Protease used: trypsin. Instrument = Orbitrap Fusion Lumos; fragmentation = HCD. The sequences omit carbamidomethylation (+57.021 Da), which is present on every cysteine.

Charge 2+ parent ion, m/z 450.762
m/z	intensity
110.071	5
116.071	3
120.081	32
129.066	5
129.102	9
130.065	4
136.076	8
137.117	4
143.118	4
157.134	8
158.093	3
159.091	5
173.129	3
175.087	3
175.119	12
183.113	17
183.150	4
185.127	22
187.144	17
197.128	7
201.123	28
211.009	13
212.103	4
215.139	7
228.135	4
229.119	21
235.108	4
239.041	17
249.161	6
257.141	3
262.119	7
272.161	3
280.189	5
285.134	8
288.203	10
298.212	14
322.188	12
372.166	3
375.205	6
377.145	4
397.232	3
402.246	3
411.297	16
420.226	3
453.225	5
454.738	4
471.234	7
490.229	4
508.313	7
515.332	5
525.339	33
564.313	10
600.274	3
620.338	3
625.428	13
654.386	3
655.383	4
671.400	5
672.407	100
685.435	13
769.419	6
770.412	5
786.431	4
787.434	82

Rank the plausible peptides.
LDFNLIR(+10.01)
Estimated probability: 99%

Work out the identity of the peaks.
mz,ion
120.081,imm. F
185.127,y1
201.123,a2
228.135,NL internal
229.119,b2
262.119,FN internal
298.212,y2
375.205,FNL internal
377.145,DFN internal
411.297,y3
490.229,b4
508.313,y4-NH3
525.339,y4
655.383,y5-NH3
672.407,y5
769.419,y6-H2O
770.412,y6-NH3
787.434,y6

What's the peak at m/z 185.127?
Peak at m/z 185.127, assigned y1: the last residue (R), charge 1+.

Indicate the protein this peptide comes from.
Bifunctional purine biosynthesis protein ATIC (ATIC, P31939), residues 91 to 97.

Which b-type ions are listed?
b2 and b4.